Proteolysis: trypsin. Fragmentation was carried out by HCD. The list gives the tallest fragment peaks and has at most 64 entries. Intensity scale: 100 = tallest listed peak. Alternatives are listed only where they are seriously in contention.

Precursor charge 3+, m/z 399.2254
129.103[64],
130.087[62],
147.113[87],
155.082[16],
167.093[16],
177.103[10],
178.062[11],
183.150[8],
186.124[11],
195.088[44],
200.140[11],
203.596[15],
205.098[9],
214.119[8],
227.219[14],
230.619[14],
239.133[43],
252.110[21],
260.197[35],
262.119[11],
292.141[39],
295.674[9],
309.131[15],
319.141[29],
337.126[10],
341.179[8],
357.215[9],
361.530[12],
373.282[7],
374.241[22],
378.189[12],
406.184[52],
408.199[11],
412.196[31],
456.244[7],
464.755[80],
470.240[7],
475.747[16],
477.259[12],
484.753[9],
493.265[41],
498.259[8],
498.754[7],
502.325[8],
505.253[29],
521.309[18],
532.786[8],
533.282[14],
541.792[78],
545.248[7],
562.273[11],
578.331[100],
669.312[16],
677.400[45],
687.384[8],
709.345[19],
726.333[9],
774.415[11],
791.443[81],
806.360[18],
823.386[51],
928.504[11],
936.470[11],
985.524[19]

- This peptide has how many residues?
  Peptide length = 11 residues.

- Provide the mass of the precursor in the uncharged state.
  1194.654 Da, from (m/z − 1.00728) × 3.

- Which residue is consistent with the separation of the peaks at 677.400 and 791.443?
  Taking the difference yields 114.043, in agreement with asparagine (N), residue mass 114.043.

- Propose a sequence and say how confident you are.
  LPGHNVGFNIK
Assignment confidence: 99%

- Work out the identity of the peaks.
  y1 at 147.113, y2 at 260.197, y3 at 374.241, y4 at 521.309, y5 at 578.331, y6 at 677.400, y7 at 791.443, y8 at 928.504, y8(2+) at 464.755, y9 at 985.524, y9(2+) at 493.265, y10(2+) at 541.792, y10(3+) at 361.530, b9 at 936.470, y1-18 at 129.103, y1-17 at 130.087, y3-17 at 357.215, y7-17 at 774.415, y8-17(2+) at 456.244, y9-17(2+) at 484.753, y10-17(2+) at 533.282, a2 at 183.150, internal PG at 155.082, internal GH-28 at 167.093, internal GF-28 at 177.103, internal NV-28 at 186.124, internal GH at 195.088, internal GF at 205.098, internal NV at 214.119, internal HN at 252.110, internal FN at 262.119, internal PGH at 292.141, internal GHN at 309.131, internal GFN at 319.141, internal PGHN at 406.184, internal GHNV at 408.199, internal PGHNV at 505.253, internal PGHNVG at 562.273